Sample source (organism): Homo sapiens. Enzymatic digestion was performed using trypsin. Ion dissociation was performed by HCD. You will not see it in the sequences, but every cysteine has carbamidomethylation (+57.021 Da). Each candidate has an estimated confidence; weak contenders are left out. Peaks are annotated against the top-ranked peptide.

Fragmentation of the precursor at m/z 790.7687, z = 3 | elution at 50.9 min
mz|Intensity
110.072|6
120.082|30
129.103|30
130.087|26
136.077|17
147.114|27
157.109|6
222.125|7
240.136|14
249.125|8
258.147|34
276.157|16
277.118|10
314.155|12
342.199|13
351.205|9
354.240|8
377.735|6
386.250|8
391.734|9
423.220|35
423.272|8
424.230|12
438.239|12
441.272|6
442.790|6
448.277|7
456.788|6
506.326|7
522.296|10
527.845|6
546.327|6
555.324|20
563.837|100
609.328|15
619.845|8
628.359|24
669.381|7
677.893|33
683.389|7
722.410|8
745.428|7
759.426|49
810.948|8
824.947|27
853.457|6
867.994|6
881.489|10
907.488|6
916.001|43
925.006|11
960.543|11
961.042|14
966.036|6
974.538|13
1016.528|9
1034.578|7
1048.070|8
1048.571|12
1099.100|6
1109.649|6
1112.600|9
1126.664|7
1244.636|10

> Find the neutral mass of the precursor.
That works out to 2369.284 Da: (m/z − 1.00728) × 3.

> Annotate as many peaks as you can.
m/z 147.114: y1 +K
m/z 276.157: y2 +E
m/z 522.296: y4 +VF
m/z 609.328: y5 +S
m/z 722.410: y6 +L
m/z 853.457: y7 +M
m/z 1016.528: y8 +Y
m/z 1244.636: y10 +EV
m/z 456.788: b7++
m/z 506.326: b8++ +V
m/z 1126.664: b9 +D
m/z 563.837: b9++
m/z 628.359: b10++ +E
m/z 677.893: b11++ +V
m/z 759.426: b12++ +Y
m/z 824.947: b13++ +M
m/z 881.489: b14++ +L
m/z 925.006: b15++ +S
m/z 974.538: b16++ +V
m/z 1048.070: b17++ +F
m/z 1112.600: b18++ +E
m/z 129.103: y1-H2O
m/z 130.087: y1-NH3
m/z 258.147: y2-H2O
m/z 546.327: b4-NH3
m/z 683.389: b5-NH3
m/z 342.199: b5-NH3++
m/z 391.734: b6-NH3++
m/z 448.277: b7-NH3++
m/z 1109.649: b9-NH3
m/z 555.324: b9-NH3++
m/z 619.845: b10-NH3++
m/z 669.381: b11-NH3++
m/z 916.001: b15-H2O++
m/z 249.125: FE-CO internal
m/z 277.118: FE internal
m/z 110.072: imm(H)
m/z 120.082: imm(F)
m/z 136.077: imm(Y)
m/z 1048.571: b17++ isotope

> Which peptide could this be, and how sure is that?
1) RHRLHVIVDEVYMLSVFEK: almost certain, 99%

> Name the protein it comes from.
1-aminocyclopropane-1-carboxylate synthase-like protein 1 (ACCS, Q96QU6), residues 278 to 296.

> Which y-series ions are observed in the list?
y1, y2, y4, y5, y6, y7, y8 and y10.